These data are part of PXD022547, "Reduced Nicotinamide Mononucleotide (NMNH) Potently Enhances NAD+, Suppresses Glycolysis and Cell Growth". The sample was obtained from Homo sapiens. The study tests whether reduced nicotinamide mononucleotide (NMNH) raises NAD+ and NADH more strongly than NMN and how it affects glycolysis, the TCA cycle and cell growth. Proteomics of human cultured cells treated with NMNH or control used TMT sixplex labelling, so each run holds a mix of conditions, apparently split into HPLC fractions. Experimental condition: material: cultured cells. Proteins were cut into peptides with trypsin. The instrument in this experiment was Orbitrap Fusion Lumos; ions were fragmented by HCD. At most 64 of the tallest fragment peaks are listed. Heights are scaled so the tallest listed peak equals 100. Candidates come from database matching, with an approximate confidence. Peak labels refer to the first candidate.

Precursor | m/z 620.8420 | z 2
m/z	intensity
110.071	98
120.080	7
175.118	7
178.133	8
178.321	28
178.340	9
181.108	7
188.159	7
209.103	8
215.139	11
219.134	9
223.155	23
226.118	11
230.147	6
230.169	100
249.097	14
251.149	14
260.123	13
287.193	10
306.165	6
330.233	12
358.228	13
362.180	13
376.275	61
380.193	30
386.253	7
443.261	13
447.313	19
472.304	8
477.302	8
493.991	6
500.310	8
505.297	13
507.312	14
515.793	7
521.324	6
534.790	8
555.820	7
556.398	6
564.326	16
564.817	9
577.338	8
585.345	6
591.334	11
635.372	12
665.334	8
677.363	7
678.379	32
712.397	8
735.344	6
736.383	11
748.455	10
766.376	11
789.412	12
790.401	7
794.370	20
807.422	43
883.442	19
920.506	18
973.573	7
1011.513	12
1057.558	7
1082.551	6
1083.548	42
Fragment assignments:
  376.275 y1 +K[TMT6plex]
  447.313 y2 +A
  736.383 y4 +C[Carbamidomethyl]E
  287.193 b1 +[TMT6plex]-G
  358.228 b2 +A
  505.297 b3 +F
  794.370 b5 +C[Carbamidomethyl]E
  330.233 a2
  477.302 a3
  766.376 a5
  120.080 immonium F
  230.169 whole tag
Top hit: [TMT6plex]-GAFC[Carbamidomethyl]EAK[TMT6plex], almost certain
Modifications: a TMT 6/10/11-plex tag on the N-terminus, carbamidomethylation on C4 and a TMT 6/10/11-plex tag on K7; Molecular formula: C49[13C]8H91N11[15N]2O15S; Calculated mass: 1239.6687 Da; Precursor error: +0.6 ppm; Intensity explained: 28%